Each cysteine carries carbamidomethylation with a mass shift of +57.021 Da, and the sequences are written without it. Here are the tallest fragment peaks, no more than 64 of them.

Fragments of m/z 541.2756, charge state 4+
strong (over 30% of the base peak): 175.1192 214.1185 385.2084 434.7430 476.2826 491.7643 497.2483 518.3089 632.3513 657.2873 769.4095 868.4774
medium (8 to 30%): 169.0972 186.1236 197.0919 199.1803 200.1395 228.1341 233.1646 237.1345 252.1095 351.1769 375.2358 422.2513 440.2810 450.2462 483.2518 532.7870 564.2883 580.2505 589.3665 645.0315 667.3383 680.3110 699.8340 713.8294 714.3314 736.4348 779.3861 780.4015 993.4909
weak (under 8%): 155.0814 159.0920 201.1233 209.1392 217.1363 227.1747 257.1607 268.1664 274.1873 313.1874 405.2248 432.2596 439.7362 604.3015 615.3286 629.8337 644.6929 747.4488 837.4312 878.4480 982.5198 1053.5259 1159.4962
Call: GGIDHPHIGCDPGIFITTVR, probability 0.99
Modified residues: only the fixed ones
Elemental formula: C95H148N28O28S
Calculated mass: 2161.0739 Da
Mass error: -0.3 ppm
Bonds covered: 10 of 19
Fragment ions:
y4: 476.2826
b13++: 657.2873
y1: 175.1192
b11++: 580.2505
y5: 589.3665
y6: 736.4348
b7: 714.3314
y3: 375.2358
b14++: 713.8294
a3: 200.1395
b3: 228.1341
b11: 1159.4962
int(PHIG): 405.2248
y2: 274.1873
y2-NH3: 257.1607
int(PGI): 268.1664

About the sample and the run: Sample organism: Nematostella vectensis. Digest: trypsin. The mass spectrometer used was Q Exactive, with HCD as the fragmentation method.